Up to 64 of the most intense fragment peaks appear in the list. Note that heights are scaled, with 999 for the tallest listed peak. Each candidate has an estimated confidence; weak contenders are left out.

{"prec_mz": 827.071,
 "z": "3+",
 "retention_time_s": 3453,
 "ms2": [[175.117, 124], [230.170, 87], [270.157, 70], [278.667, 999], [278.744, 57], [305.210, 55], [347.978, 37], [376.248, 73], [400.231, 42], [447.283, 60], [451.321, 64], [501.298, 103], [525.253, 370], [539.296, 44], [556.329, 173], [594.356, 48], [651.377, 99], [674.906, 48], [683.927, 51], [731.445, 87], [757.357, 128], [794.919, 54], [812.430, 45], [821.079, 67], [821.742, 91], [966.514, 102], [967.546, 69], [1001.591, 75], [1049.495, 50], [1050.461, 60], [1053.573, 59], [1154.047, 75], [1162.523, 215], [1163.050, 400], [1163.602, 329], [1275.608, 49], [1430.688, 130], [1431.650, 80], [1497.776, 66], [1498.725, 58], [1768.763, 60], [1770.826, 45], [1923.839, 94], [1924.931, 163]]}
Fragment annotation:
- 175.12: y1
- 270.16: y4-NH3²⁺
- 278.67: y4²⁺
- 305.21: whole tag
- 376.25: b1
- 447.28: b2
- 525.25: y9²⁺
- 539.30: y4-NH3
- 556.33: y4
- 594.36: b3
- 651.38: b4
- 757.36: y13²⁺
- 821.08: prec-H2O³⁺
- 966.51: b7
- 1049.50: y9
- 1053.57: b8
- 1430.69: b11
- 1923.84: b16
Call: [+304.2071]-AAFGISDSYVDGSSFDPQRR [very likely]
Chemical formula: C102[13C]7H164N28[15N]2O36; Intensity explained: 52%; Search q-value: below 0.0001; Order not fixed by the main ion series: I5-D7, Y9-D11, G12-D16, P17-R19

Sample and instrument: The study's record names Homo sapiens and Bos taurus. Recorded for this sample: strain: Expi293; material: cell line tryptic peptides; treatment: Tris quench. Enzyme used for proteolysis: trypsin. The instrument was Orbitrap Ascend, and the fragmentation method was HCD.